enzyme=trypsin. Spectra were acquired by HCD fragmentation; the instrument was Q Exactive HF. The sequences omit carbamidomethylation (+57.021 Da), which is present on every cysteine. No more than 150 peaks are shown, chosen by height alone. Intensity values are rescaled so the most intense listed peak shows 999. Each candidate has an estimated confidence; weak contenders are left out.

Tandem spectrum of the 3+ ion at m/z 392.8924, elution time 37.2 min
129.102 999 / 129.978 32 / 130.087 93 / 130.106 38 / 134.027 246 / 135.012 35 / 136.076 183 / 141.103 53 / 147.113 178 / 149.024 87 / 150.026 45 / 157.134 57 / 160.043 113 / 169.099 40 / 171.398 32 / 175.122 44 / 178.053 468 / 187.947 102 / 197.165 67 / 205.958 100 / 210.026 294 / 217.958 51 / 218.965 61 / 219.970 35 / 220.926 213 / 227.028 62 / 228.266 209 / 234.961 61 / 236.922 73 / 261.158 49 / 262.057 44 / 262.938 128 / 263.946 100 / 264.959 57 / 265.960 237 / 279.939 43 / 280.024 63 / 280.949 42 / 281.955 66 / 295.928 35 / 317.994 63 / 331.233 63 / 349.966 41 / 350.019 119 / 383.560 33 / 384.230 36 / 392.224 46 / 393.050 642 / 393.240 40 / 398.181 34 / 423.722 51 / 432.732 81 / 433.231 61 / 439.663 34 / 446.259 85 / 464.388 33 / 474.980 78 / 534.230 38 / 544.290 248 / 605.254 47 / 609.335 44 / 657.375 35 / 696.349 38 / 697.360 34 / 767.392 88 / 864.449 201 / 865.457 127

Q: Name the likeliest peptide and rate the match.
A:
* LAKPASYDAIK [99%]

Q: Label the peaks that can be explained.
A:
y1-H2O	129.102
y1-NH3	130.087
y1-H2O isotope	130.106
Y immonium	136.076
y1	147.113
a2	157.134
y3	331.233
b8^2+	423.722
y8^2+	432.732
y8^2+ isotope	433.231
y4	446.259
y5	609.335
y6	696.349
y7	767.392
y8	864.449
y8 isotope	865.457

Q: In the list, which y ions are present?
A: y1, y3, y4, y5, y6, y7 and y8.

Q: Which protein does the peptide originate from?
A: Glyceraldehyde-3-phosphate dehydrogenase (LOC112463661, A0A6J1QTZ3, Temnothorax curvispinosus), residues 246 to 256.

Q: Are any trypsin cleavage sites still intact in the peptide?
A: None.

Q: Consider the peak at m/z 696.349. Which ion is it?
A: What appears at m/z 696.349 is y6, namely the last 6 residues (SYDAIK), charge 1+.